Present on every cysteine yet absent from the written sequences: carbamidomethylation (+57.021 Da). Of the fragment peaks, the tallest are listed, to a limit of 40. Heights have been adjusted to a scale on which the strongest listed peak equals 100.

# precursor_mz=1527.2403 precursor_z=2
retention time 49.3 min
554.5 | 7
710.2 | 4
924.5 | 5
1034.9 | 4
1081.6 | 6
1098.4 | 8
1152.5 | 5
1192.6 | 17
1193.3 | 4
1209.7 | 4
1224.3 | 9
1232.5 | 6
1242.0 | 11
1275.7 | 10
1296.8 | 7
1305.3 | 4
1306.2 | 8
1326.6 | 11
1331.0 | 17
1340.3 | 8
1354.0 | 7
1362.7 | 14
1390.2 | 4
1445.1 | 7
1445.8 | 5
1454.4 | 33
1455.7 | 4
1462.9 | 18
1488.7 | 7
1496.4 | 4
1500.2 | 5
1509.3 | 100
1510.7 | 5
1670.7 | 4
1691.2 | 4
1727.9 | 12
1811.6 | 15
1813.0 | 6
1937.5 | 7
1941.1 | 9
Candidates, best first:
- EAENPEGEEKEAATLEVERPLPMEVEK | confident, 99%
Matched intensity: 49%
Backbone bonds with an ion: 12 of 26
Taxon: Homo sapiens
Observed mass: 3052.466 Da
Order not fixed by the main ion series: A2-E3, N4-E6, G7-E9, A12-L15, V17-E18, R19-M23, V25-E26
Fragment ions: 1454.4 = b_26^2, 1462.9 = y_26^2, 1192.6 = y_21^2, 1331.0 = b_24-18^2, 1811.6 = y_16, 1362.7 = y_24^2, 1727.9 = b_16, 1326.6 = y_11, 1275.7 = b_23^2, 1941.1 = y_17, 1224.3 = b_11-18, 1098.4 = y_9, 1340.3 = b_24^2, 1081.6 = y_9-17, 924.5 = y_8-18, 1455.7 = y_12, 1034.9 = y_18^2, 1209.7 = y_10-18, 710.2 = b_7-17

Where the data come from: Sample from Homo sapiens. Sample details: material: cultured cells; health: colorectal cancer; mixed cell lines: SW480 (non-metastatic) and SW620 (metastatic). Digest: trypsin. Recorded on LTQ Orbitrap Velos. Low-resolution MS/MS; allow 0.5 m/z on fragment masses.